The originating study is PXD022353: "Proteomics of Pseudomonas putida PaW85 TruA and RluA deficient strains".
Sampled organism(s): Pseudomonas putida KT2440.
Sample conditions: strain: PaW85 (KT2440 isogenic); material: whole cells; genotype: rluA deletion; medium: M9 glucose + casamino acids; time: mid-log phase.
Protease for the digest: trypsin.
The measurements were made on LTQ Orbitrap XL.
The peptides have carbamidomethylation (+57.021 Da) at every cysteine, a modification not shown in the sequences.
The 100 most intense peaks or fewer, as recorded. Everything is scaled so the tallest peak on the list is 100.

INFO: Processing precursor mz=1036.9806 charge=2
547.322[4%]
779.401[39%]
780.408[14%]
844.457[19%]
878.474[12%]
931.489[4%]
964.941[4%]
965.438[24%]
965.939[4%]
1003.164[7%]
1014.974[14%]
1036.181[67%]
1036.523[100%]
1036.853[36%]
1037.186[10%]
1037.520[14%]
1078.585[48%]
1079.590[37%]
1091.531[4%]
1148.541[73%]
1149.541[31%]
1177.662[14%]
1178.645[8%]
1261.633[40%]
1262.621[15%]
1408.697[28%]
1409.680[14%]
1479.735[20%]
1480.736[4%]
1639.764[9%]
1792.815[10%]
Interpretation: FTNACAFLGCSPAELTWK 99%
Mods: only the fixed ones
Molecular formula: C93H137N23O27S2
Error: -1.4 ppm
Explained intensity: 32%
Backbone bonds with an ion: 9 of 17
Organism: Pseudomonas putida
Measured neutral mass: 2071.947 Da
Order not fixed by the main ion series: F1-A4, P12-E14, L15-K18
Explained peaks: 547.322 y4; 844.457 y7; 931.489 y8; 1091.531 y9; 1148.541 y10; 1149.541 y10 M+1; 1261.633 y11; 1408.697 y12; 1479.735 y13; 1480.736 y13 M+1; 1639.764 y14
Further peaks fit a co-eluting peptide: VPGDDAEFTRDLFEAQHVTVVPGSYLSR (3+, m/z 1035.85): 779.401 y7; 878.474 y8; 1078.585 y10; 1177.662 y11